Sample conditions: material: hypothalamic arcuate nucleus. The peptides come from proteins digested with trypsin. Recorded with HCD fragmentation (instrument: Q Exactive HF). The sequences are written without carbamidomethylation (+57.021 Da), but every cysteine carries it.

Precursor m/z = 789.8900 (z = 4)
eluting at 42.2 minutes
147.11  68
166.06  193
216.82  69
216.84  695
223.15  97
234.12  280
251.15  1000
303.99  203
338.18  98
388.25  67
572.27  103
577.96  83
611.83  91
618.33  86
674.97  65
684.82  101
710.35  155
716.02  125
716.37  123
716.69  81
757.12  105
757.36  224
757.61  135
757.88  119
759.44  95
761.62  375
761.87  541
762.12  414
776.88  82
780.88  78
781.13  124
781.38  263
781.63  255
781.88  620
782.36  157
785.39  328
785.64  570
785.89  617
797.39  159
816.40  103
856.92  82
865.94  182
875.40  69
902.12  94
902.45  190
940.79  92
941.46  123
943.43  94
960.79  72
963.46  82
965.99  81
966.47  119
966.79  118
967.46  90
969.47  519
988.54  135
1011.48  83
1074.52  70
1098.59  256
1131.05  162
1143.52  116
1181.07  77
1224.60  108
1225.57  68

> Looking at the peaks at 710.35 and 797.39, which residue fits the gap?
Gap 87.04: serine (S), residue mass 87.03.

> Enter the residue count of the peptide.
A total of 30 residues.

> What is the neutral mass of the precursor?
Evaluating 4 × (m/z − 1.00728) gives 3155.531 Da.

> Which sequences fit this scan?
LHSDSGISVDSQSLHDQQPHTQTAAGQALK
How sure: firm

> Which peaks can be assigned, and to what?
147.11 = y1, 223.15 = a2, 251.15 = b2, 338.18 = b3, 611.83 = y12++, 710.35 = b7, 716.02 = y20+++, 757.36 = b21+++, 759.44 = y8, 761.62 = y29++++, 761.87 = y29++++ M+1, 762.12 = y29++++ M+2, 782.36 = b15++, 785.39 = prec-H2O++++, 785.64 = prec-NH3++++, 785.89 = prec-NH3++++ M+1, 797.39 = b8, 816.40 = y23+++, 856.92 = y16-H2O++, 865.94 = y16++, 902.12 = y26+++, 902.45 = y26+++ M+1, 965.99 = y18++, 969.47 = y28+++, 988.54 = y10, 1011.48 = b10, 1131.05 = y21++